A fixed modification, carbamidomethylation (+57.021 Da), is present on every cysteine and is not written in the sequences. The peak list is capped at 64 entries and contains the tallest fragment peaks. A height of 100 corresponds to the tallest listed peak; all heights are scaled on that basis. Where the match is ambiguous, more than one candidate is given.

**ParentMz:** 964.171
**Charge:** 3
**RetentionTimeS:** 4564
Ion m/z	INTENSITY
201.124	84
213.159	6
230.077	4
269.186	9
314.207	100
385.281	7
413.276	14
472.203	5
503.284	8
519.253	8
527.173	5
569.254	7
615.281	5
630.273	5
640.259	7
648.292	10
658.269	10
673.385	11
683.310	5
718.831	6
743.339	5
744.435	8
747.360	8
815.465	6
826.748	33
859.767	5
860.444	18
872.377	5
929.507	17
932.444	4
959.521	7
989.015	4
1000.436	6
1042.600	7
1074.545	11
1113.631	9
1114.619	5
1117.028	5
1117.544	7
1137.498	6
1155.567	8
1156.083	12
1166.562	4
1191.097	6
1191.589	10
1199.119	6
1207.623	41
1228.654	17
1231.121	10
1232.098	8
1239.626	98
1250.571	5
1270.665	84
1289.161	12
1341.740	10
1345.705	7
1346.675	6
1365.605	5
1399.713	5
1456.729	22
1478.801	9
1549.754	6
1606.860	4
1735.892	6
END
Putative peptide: TVIVPAGEM(+15.99)IQEQHIDAINAAGIQEVK, probability 0.99
Elemental formula: C125H208N34O42S
Calculated mass: 2889.4906 Da
Intensity explained: 59%
Bonds covered: 18 of 26
Neutral mass: 2889.491 Da
Order not shown by the fragments: T1-V2, G7-M9, I10-Q11, G22-I23, Q24-K27
What each peak is: 314.207 [b3] | 1239.626 [y23++] | 201.124 [b2] | 1207.623 [y23-CH4SO++] | 1228.654 [y12] | 929.507 [y9] | 413.276 [b4] | 1289.161 [y24++] | 673.385 [y6] | 1191.589 [y22++ isotope] | 1231.121 [y23-NH3++] | 1341.740 [y13] | 1113.631 [y11] | 1478.801 [y14] | 503.284 [y4] | 1155.567 [y21++] | 744.435 [y7] | 385.281 [a4] | 1042.600 [y10] | 1345.705 [y25++] | 815.465 [y8] | 1191.097 [y22++] | 213.159 [internal VI] | 1735.892 [y16] | 1549.754 [b14] | 615.281 [internal PAGEM(+15.99)I] | 1606.860 [y15] | 989.015 [y18++]

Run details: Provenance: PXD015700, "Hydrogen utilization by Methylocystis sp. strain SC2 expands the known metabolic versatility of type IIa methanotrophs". Species of origin: Methylocystis hydrogenophila. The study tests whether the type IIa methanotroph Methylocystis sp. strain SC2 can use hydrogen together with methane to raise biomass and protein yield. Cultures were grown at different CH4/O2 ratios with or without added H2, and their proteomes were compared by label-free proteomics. enzyme=trypsin. Acquisition instrument: Q Exactive.